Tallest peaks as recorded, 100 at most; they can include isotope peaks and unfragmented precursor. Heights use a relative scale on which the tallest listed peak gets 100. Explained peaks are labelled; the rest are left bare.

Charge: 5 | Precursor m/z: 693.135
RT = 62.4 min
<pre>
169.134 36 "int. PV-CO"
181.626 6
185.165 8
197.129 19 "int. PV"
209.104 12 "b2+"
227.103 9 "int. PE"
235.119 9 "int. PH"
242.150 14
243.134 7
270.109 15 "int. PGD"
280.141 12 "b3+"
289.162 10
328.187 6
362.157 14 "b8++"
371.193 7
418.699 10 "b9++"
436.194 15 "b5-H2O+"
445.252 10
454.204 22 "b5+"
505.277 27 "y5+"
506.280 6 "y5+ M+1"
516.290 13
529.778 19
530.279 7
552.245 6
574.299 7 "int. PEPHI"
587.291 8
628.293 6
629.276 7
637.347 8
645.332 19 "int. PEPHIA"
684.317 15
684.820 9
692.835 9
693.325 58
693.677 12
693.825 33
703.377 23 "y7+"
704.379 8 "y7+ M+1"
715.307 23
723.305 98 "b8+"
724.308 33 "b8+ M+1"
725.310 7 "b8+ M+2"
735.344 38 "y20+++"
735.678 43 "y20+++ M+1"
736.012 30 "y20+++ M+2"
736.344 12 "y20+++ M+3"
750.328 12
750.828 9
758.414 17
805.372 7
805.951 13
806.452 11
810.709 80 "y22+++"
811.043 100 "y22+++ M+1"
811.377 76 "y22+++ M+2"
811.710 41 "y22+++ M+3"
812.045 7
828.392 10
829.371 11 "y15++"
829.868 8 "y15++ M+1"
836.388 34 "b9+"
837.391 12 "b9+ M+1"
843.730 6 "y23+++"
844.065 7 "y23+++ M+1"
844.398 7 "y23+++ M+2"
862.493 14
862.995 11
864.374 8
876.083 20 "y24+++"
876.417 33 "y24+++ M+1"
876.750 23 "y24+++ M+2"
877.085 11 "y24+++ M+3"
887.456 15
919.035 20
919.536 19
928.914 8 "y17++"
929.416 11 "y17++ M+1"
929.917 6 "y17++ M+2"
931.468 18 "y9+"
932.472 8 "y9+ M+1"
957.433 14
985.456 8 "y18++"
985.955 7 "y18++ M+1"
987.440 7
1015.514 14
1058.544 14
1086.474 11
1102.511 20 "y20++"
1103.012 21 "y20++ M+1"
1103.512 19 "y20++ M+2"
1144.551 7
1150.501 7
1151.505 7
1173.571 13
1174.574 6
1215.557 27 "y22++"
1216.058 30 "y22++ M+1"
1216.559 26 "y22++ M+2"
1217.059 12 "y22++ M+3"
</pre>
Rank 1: AHASSPGDIPVPEPHIAQPSHMNC(cam)PMPTPGFGK [confident]
Elemental formula: C151H229N43O45S3 | Calculated monoisotopic mass: 3460.6115 Da | Matched intensity: 68% | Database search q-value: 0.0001 | Order taken from the database: A1-H2, P6-D8, P12-E13, P14-H15, A17-Q18, P19-C24, P25-M26, P27-T28, P29-K33

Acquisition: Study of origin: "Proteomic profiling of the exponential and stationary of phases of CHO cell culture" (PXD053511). Sample species: Cricetulus griseus. Conditions of this sample: strain: CHO-K1GS (non-antibody producing); material: cell pellet; medium: CD FortiCHO with 4 mM L-glutamine; treatment: cycloheximide before harvest; dose: 100 µg/ml for 5 min; time: 96 h (exponential phase). Enzymatic digestion was performed using trypsin. These are HCD spectra acquired on Orbitrap Eclipse.